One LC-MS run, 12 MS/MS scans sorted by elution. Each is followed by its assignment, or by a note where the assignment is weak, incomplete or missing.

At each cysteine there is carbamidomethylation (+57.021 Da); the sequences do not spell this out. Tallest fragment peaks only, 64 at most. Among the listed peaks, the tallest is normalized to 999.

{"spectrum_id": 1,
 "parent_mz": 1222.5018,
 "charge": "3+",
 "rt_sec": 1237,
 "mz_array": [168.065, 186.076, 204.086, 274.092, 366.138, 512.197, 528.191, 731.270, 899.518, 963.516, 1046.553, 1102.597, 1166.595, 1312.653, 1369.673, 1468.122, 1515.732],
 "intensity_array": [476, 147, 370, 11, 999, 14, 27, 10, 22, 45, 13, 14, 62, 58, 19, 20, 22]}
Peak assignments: -
Peptide matches: unassigned
Measured neutral mass: 3664.484 Da

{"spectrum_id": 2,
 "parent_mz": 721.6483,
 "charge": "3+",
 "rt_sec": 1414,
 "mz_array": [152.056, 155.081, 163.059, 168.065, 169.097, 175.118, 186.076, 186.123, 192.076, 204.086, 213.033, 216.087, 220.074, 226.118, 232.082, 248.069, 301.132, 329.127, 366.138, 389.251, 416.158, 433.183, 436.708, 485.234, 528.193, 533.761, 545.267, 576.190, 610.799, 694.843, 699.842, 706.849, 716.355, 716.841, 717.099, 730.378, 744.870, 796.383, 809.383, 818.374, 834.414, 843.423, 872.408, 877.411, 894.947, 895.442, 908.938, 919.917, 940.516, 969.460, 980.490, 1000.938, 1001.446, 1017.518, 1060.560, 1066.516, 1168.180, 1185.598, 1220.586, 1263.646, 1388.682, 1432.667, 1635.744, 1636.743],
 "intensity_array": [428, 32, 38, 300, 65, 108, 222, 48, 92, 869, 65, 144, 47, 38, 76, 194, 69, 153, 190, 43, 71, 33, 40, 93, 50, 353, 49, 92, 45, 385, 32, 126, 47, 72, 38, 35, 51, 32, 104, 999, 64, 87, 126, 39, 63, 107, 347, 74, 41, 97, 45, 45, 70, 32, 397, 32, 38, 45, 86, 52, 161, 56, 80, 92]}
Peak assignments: 175.118 -> y1 +R | 389.251 -> y3 +TI | 1017.518 -> y9 | 1185.598 -> y11 +PA | 248.069 -> b2 +SC | 416.158 -> b4 +PA | 576.190 -> b5 +C | 186.123 -> y3-H2O 2+ | 220.074 -> a2 | 168.065 -> HexNAc-2H2O | 186.076 -> HexNAc-H2O | 204.086 -> HexNAc | 366.138 -> HexHexNAc | 528.193 -> Hex2HexNAc | 716.841 -> Y0 2+ | 818.374 -> Y1 2+ | 919.917 -> Y2 2+ | 1000.938 -> Y3 2+ | 1432.667 -> Y0 | 1635.744 -> Y1 | 155.081 -> int. PG | 169.097 -> int. PA | 329.127 -> int. CPA | 1001.446 -> Y3 2+ isotope | 1636.743 -> Y1 isotope
Peptide matches:
1) SCPACPGSN(+730.26)ITIR (confidence 0.90)
PTMs: an N-glycan of composition HexNAc2Hex2 on N9
Calculated monoisotopic mass: 2161.9243 Da
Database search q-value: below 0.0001
Measured neutral mass: 2161.923 Da

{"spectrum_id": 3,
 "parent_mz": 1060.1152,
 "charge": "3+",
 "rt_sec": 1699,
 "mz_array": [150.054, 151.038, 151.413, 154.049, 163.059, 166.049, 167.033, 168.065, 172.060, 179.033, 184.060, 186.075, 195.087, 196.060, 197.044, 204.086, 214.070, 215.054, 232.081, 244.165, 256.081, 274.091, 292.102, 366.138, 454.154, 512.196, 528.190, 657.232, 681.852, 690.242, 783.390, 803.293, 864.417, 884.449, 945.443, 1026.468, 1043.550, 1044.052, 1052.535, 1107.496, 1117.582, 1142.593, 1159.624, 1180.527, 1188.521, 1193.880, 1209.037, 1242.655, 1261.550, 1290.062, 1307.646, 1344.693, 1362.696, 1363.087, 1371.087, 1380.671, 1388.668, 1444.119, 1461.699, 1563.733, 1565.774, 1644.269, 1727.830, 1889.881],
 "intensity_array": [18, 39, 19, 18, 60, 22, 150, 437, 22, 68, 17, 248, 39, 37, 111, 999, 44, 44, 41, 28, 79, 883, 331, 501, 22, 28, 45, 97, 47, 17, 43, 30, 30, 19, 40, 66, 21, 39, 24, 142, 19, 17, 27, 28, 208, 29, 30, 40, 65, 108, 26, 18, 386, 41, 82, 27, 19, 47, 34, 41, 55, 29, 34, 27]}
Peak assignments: 195.087 -> b2 +GH | 884.449 -> b8 | 168.065 -> HexNAc-2H2O | 186.075 -> HexNAc-H2O | 204.086 -> HexNAc | 274.091 -> NeuAc-H2O | 292.102 -> NeuAc | 366.138 -> HexHexNAc | 512.196 -> HexHexNAcFuc | 528.190 -> Hex2HexNAc | 657.232 -> HexHexNAcNeuAc | 681.852 -> Y1 2+ | 783.390 -> Y2 2+ | 864.417 -> Y3 2+ | 945.443 -> Y4 2+ | 1026.468 -> Y5 2+ | 1159.624 -> Y0 | 1362.696 -> Y1 | 1565.774 -> Y2 | 1727.830 -> Y3 | 1889.881 -> Y4
Peptide matches:
1) GHTLTLN(+2018.71)FTR (confidence 0.90)
PTMs: an N-glycan of composition HexNAc3Hex6Fuc1NeuAc1 on N7
Calculated monoisotopic mass: 3177.3229 Da
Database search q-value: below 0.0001
Measured neutral mass: 3177.324 Da

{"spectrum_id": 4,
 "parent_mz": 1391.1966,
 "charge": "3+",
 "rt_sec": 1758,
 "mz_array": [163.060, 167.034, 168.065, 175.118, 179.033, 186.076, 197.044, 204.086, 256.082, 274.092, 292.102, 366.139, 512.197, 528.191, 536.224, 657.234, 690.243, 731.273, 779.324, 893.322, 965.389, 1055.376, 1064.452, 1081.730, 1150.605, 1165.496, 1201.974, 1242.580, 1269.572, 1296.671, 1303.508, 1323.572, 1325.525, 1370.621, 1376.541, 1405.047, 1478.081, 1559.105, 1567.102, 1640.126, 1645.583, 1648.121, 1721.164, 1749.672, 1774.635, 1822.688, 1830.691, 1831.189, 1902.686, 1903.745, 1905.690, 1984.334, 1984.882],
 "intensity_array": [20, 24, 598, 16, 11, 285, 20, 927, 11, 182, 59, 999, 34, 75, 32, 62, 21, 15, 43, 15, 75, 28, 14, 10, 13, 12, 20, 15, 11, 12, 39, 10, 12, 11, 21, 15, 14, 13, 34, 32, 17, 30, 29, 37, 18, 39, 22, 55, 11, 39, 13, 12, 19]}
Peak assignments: 175.118 -> y1 +R | 536.224 -> y5 | 779.324 -> y7 +GW | 965.389 -> y9 +GE | 1064.452 -> y10 +V | 1165.496 -> y11 +T | 1325.525 -> y12 +C | 1645.583 -> y14 +CC | 1774.635 -> y15 +E | 1902.686 -> y16 +Q | 168.065 -> HexNAc-2H2O | 186.076 -> HexNAc-H2O | 204.086 -> HexNAc | 366.139 -> HexHexNAc | 512.197 -> HexHexNAcFuc | 528.191 -> Hex2HexNAc | 1201.974 -> Y0 2+ | 1303.508 -> Y1 2+ | 1376.541 -> Y1+Fuc 2+ | 1405.047 -> Y2 2+ | 1478.081 -> Y2+Fuc 2+ | 1567.102 -> Y4 2+ | 1648.121 -> Y5 2+
Peptide matches:
1) NVTWQECCCTVGEGWGSGCR plus an N-glycan near 1769 Da; its composition is open (confidence 0.90)
Measured neutral mass: 4170.568 Da

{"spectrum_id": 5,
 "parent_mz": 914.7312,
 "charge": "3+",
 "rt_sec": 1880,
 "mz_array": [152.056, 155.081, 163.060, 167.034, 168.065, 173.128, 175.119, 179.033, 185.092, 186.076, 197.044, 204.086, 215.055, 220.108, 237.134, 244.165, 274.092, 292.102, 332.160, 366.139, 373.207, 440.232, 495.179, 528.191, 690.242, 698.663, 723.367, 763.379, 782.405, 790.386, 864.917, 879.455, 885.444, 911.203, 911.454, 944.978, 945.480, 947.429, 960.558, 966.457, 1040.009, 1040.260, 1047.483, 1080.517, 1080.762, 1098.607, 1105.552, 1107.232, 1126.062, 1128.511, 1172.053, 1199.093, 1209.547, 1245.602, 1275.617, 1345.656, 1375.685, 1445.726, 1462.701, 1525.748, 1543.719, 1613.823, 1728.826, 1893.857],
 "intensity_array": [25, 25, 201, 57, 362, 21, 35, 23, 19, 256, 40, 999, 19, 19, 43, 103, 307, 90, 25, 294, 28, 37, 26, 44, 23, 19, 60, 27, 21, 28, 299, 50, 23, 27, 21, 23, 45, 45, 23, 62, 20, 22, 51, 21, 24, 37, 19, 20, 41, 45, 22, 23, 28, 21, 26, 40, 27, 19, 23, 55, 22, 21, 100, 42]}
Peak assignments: -
Peptide matches: no peptide assigned
Measured neutral mass: 2741.172 Da

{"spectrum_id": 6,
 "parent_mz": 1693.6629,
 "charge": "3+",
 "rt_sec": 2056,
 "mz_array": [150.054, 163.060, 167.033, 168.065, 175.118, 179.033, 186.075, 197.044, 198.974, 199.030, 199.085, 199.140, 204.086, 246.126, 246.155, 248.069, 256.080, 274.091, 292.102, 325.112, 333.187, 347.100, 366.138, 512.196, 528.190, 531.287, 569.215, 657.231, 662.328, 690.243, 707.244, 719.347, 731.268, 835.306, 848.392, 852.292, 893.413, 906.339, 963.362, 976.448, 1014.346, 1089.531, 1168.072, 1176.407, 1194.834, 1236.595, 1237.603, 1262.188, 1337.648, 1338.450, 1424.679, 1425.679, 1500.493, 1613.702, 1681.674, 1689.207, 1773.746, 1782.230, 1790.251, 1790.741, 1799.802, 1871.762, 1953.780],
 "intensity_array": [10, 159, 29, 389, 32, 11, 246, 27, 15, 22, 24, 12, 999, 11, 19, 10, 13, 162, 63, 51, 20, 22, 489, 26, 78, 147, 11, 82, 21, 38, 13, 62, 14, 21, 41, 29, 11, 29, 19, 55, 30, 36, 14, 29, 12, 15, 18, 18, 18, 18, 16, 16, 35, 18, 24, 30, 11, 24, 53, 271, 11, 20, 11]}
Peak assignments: -
Peptide matches: no peptide assigned
Measured neutral mass: 5077.967 Da

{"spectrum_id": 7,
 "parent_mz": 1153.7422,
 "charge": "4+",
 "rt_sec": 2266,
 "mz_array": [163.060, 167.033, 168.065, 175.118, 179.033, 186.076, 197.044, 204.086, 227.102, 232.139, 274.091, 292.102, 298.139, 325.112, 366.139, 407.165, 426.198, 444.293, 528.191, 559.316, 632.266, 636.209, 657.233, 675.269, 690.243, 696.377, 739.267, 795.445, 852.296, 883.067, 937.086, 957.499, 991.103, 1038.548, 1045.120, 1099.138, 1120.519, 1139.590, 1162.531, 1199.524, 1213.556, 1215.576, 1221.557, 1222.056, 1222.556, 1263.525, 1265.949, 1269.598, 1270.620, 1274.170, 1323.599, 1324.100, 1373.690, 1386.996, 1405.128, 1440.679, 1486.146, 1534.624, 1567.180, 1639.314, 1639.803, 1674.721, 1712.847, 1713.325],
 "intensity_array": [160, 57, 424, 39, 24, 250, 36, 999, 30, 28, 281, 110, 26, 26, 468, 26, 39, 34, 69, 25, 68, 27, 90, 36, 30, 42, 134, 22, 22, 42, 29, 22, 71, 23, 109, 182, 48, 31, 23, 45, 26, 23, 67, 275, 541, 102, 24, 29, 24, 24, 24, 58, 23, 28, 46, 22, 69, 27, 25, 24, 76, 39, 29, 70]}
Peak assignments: -
Peptide matches: unidentified
Measured neutral mass: 4610.940 Da

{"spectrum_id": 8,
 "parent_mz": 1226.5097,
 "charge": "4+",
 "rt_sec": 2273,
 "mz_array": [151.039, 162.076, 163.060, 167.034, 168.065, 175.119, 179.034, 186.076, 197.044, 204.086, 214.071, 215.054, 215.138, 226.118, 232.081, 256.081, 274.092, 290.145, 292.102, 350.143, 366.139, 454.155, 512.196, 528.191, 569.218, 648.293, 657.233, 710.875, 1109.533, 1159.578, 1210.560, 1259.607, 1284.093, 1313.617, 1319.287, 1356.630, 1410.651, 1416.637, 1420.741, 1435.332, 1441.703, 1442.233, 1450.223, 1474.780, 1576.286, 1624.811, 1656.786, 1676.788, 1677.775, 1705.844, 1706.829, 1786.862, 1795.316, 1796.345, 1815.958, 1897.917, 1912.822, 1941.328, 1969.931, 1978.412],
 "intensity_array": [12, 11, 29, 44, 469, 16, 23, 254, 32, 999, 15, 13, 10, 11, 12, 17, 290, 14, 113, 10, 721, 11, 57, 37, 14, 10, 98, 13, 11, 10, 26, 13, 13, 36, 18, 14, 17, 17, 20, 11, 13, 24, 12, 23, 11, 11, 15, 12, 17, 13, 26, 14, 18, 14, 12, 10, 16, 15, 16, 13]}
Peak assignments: -
Peptide matches: no peptide assigned
Measured neutral mass: 4902.010 Da

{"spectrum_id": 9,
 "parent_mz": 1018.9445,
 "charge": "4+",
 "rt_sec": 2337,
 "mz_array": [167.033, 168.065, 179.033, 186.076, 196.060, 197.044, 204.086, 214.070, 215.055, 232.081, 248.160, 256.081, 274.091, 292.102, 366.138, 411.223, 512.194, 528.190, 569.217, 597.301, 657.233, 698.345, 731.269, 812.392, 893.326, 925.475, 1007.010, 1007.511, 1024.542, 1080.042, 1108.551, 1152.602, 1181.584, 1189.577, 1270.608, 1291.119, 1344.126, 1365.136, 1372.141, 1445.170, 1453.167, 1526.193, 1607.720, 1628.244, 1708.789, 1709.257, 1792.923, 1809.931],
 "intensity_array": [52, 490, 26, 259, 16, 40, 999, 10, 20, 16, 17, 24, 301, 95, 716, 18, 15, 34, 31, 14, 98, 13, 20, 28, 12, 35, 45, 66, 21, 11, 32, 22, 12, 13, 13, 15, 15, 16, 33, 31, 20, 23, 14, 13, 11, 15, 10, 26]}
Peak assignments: 248.160 -> y2 +TK | 411.223 -> y3 +Y | 597.301 -> y4 +W | 698.345 -> y5 +T | 812.392 -> y6 +N | 925.475 -> y7 +L | 1024.542 -> y8 +V | 1152.602 -> y9 +Q | 1007.511 -> y8-NH3 | 168.065 -> HexNAc-2H2O | 186.076 -> HexNAc-H2O | 204.086 -> HexNAc | 274.091 -> NeuAc-H2O | 292.102 -> NeuAc | 366.138 -> HexHexNAc | 512.194 -> HexHexNAcFuc | 528.190 -> Hex2HexNAc | 657.233 -> HexHexNAcNeuAc | 1007.010 -> Y1 2+ | 1080.042 -> Y1+Fuc 2+ | 1108.551 -> Y2 2+ | 1181.584 -> Y2+Fuc 2+ | 1189.577 -> Y3 2+ | 1270.608 -> Y4 2+ | 1809.931 -> Y0
Peptide matches:
1) LN(+2262.81)DTTLQVLNTWYTK (confidence 0.90)
PTMs: an N-glycan of composition HexNAc5Hex5Fuc1NeuAc1 on N2
Calculated monoisotopic mass: 4071.7452 Da
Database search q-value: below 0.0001
Measured neutral mass: 4071.749 Da

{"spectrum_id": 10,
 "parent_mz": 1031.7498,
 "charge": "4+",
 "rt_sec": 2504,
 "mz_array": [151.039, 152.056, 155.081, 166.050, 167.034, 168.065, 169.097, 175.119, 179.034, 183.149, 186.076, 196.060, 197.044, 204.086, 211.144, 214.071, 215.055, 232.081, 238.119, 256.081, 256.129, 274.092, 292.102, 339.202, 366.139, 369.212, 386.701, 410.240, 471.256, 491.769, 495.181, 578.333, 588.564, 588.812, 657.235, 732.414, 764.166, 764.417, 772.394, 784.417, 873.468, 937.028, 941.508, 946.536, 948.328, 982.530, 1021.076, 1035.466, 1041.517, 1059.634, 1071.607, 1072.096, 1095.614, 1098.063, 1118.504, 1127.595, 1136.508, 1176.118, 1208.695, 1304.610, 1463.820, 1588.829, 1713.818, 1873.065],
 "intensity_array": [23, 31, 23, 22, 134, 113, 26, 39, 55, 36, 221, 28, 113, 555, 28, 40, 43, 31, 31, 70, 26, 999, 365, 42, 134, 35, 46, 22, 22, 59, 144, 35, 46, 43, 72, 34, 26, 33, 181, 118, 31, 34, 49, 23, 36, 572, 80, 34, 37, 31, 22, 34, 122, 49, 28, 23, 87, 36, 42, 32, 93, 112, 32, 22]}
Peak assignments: -
Peptide matches: not identified
Measured neutral mass: 4122.970 Da

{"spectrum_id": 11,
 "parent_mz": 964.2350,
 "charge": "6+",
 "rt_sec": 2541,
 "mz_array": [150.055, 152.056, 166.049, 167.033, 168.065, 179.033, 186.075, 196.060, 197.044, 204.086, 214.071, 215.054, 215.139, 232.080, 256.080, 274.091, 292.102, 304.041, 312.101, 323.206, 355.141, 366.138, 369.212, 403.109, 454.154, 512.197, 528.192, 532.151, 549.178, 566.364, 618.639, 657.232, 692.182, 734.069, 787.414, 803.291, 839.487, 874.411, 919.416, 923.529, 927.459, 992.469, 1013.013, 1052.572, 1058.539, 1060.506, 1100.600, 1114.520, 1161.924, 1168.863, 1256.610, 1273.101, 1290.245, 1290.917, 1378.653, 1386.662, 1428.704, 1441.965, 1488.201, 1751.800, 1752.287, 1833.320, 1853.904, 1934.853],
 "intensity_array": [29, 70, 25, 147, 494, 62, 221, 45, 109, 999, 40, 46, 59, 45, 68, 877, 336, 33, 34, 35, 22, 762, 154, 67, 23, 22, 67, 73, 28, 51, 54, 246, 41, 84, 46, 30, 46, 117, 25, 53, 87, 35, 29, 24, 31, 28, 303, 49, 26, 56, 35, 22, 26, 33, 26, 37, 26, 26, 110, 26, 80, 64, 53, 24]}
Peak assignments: -
Peptide matches: no peptide assigned
Measured neutral mass: 5779.366 Da

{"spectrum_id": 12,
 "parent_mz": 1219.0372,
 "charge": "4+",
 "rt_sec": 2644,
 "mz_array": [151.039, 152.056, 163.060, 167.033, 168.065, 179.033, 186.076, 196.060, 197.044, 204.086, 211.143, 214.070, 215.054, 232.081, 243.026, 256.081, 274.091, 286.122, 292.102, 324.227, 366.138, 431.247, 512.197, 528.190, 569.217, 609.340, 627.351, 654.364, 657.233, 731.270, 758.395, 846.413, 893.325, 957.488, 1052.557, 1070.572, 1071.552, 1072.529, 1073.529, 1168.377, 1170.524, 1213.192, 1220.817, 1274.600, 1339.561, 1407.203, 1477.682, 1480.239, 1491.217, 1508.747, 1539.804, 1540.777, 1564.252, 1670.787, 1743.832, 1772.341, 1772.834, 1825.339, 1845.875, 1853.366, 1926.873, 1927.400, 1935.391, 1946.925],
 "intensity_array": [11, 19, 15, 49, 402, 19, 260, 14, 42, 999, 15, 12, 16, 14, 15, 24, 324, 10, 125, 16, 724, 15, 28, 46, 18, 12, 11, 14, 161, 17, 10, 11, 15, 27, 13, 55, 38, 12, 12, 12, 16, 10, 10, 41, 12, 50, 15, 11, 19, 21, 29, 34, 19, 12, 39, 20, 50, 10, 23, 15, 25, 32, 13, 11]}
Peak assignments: 846.413 -> y8 | 1540.777 -> y15 | 627.351 -> b6 | 758.395 -> b7 +M | 957.488 -> b9 +QA | 1070.572 -> b10 +L | 1539.804 -> b15 | 286.122 -> b3-H2O | 609.340 -> b6-H2O | 1052.557 -> b10-H2O | 168.065 -> HexNAc-2H2O | 186.076 -> HexNAc-H2O | 204.086 -> HexNAc | 274.091 -> NeuAc-H2O | 292.102 -> NeuAc | 366.138 -> HexHexNAc | 512.197 -> HexHexNAcFuc | 528.190 -> Hex2HexNAc | 657.233 -> HexHexNAcNeuAc | 1407.203 -> Y1 2+ | 1480.239 -> Y1+Fuc 2+ | 1508.747 -> Y2 2+ | 1670.787 -> Y4 2+ | 211.143 -> int. PL | 324.227 -> int. PLL | 654.364 -> int. PLLMQA
Peptide matches:
1) MATPLLMQALPMGALPQGPMQN(+2262.81)ATK (confidence 0.90)
PTMs: an N-glycan of composition HexNAc5Hex5Fuc1NeuAc1 on N22
Calculated monoisotopic mass: 4872.1345 Da
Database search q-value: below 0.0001
Measured neutral mass: 4872.120 Da

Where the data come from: Tissue samples come in paired C and N pieces from nine donors (G2–G10), possibly cancer and adjacent normal tissue. Plasma and RB samples were processed in triplicate with additional pretreatment variants (SMSC, RPR). Digestion: trypsin. Fragmented using HCD.